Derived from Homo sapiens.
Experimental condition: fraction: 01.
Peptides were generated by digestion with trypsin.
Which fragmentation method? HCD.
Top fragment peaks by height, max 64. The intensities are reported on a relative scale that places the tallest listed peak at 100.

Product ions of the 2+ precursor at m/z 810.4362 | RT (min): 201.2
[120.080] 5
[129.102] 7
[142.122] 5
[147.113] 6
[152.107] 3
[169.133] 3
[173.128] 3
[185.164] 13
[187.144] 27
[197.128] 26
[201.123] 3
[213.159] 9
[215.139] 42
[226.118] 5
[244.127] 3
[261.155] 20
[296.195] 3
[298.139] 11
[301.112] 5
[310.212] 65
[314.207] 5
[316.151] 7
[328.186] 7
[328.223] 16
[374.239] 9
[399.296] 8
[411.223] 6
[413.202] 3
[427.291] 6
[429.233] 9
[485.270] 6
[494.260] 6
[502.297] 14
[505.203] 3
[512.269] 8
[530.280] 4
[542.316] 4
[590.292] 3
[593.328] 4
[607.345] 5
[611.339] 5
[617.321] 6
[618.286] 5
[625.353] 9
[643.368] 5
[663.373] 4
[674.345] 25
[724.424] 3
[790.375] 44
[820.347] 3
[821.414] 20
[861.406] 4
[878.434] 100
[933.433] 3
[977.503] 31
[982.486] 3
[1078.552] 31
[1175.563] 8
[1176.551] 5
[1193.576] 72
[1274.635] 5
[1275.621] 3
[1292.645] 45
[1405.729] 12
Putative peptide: LTIVDTVGFGDQINK
Confidence in the match: moderate
Other candidates: LTIVN[Deamidated]TVGFGDQINK [very weak]
Neutral mass: 1618.858 Da
What each peak is for the first candidate: 147.113 (y1+) | 261.155 (y2+) | 374.239 (y3+) | 502.297 (y4+) | 617.321 (y5+) | 674.345 (y6+) | 821.414 (y7+) | 878.434 (y8+) | 977.503 (y9+) | 1078.552 (y10+) | 1193.576 (y11+) | 1292.645 (y12+) | 1405.729 (y13+) | 215.139 (b2+) | 328.223 (b3+) | 427.291 (b4+) | 542.316 (b5+) | 643.368 (b6+) | 129.102 (y1-H2O+) | 244.127 (y2-NH3+) | 485.270 (y4-NH3+) | 861.406 (y8-NH3+) | 1175.563 (y11-H2O+) | 1176.551 (y11-NH3+) | 1274.635 (y12-H2O+) | 1275.621 (y12-NH3+) | 197.128 (b2-H2O+) | 310.212 (b3-H2O+) | 625.353 (b6-H2O+) | 724.424 (b7-H2O+) | 187.144 (a2+) | 399.296 (a4+) | 173.128 (int(TV-CO)) | 185.164 (int(IV-CO)) | 201.123 (int(TV)) | 213.159 (int(IV)) | 296.195 (int(TIV-H2O)) | 298.139 (int(VDT-H2O)) | 301.112 (int(GDQ)) | 314.207 (int(TIV)) | 316.151 (int(VDT)) | 328.186 (int(IVD)) | 429.233 (int(TIVD)) | 120.080 (Imm-F)